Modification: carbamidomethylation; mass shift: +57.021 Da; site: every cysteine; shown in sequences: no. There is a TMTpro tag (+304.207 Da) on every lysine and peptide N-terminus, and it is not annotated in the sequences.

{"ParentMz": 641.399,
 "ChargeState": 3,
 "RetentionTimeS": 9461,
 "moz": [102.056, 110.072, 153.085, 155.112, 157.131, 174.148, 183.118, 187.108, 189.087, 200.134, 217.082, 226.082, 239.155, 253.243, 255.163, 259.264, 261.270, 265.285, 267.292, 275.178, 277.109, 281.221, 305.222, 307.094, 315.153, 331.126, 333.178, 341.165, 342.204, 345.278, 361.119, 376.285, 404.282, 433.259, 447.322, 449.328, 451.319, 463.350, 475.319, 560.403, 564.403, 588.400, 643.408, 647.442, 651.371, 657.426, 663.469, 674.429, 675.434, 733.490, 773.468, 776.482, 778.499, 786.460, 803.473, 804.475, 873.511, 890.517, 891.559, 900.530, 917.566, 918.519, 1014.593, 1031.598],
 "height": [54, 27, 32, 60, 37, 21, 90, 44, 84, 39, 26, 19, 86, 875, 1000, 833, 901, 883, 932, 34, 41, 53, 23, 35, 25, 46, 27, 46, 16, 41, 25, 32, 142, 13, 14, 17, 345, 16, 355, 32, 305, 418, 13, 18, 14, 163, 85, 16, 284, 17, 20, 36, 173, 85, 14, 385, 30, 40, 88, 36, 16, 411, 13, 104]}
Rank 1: VAISENLLDVIK, near certain, 99%
Mods: only the fixed ones; Chemical formula: C75[13C]14H154N16[15N]4O25; Monoisotopic mass: 1921.1745 Da; Intensity explained: 34%; Backbone bonds with an ion: 11 of 11; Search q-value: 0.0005; Measured neutral mass: 1921.175 Da; Residues whose order the peaks leave open: none
Peak assignments: y1+ at 451.319; y2+ at 564.403; y3+ at 663.469; y4+ at 778.499; b1+ at 404.282; b2+ at 475.319; b3+ at 588.400; b4+ at 675.434; b5+ at 804.475; b6+ at 918.519; b7+ at 1031.598; b4-H2O+ at 657.426; b5-H2O+ at 786.460; a1+ at 376.285; a2+ at 447.322; a3+ at 560.403; a4+ at 647.442; a5+ at 776.482; SEN internal at 331.126; LLD internal at 342.204; Imm-E at 102.056

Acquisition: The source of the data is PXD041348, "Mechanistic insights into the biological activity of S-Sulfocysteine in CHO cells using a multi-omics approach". Organism(s): Cricetulus griseus. Sample details: run type: fraction series; strain: CHO-K1 GS; material: cells; extract: tryptic peptides, high pH reversed-phase fraction; fraction: fraction 3. Proteins were subjected to digestion with trypsin. Mass spectrometer used: timsTOF Pro.